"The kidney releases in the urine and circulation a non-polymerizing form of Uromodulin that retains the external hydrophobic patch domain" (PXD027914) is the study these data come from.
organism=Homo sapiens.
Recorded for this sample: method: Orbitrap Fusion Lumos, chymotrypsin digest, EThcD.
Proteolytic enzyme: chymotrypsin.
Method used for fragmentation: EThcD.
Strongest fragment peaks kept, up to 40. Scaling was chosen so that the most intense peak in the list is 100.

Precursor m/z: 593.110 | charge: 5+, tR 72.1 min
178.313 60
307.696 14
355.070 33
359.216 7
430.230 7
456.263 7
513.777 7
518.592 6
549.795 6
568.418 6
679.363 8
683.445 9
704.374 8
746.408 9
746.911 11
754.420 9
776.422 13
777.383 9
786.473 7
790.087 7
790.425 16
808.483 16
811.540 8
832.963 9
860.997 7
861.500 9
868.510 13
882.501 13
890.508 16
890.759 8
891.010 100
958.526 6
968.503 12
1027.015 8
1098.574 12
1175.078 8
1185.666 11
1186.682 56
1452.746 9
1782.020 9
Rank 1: RGGARVEPADASGTEKAFEPATGRVIATF
Estimated confidence: tentative, 60%
Runners-up: other [tentative, 40%]
Neutral mass: 2960.514 Da
Ions assigned:
y_14(2+): 754.420
z_14(2+): 746.408
z_23(2+): 1175.078
c_4: 359.216
c_6(2+): 307.696
c_9(2+): 456.263
c_10(2+): 513.777
y_19-NH3(2+): 968.503
z_14(2+)+i: 746.911